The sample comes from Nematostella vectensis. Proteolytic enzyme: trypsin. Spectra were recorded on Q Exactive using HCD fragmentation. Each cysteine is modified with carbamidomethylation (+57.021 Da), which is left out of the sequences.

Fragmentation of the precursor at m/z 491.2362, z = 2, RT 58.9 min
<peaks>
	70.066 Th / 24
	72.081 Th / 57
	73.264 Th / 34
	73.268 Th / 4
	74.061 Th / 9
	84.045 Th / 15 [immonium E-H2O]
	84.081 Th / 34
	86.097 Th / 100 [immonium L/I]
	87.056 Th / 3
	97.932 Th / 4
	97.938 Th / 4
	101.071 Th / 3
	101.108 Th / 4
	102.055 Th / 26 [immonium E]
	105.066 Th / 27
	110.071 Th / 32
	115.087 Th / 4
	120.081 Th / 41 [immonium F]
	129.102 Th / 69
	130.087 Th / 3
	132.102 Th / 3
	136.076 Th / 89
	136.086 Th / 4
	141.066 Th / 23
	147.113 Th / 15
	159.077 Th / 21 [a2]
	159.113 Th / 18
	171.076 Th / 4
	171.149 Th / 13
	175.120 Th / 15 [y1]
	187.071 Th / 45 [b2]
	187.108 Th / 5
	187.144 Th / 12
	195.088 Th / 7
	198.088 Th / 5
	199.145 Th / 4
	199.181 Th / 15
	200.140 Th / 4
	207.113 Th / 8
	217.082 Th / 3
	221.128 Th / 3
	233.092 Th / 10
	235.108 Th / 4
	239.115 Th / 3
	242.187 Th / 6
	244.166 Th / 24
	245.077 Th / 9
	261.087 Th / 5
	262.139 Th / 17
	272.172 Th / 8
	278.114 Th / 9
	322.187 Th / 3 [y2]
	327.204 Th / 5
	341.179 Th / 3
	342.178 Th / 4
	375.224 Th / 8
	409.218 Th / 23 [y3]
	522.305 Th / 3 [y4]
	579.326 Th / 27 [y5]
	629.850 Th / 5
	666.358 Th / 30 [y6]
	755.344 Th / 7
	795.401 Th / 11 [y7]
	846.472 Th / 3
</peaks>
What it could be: {"ADESGLSFR": "99%"}
Modified residues: none
Calculated monoisotopic mass: 980.4563 Da
Source protein: Peptidase metallopeptidase domain-containing protein (NEMVEDRAFT_v1g88668, A7RPC7)
Residues: 82-90
Taxon: Nematostella vectensis
Peptide ends: one end was not made by the enzyme
Residues whose order the peaks leave open: A1-D2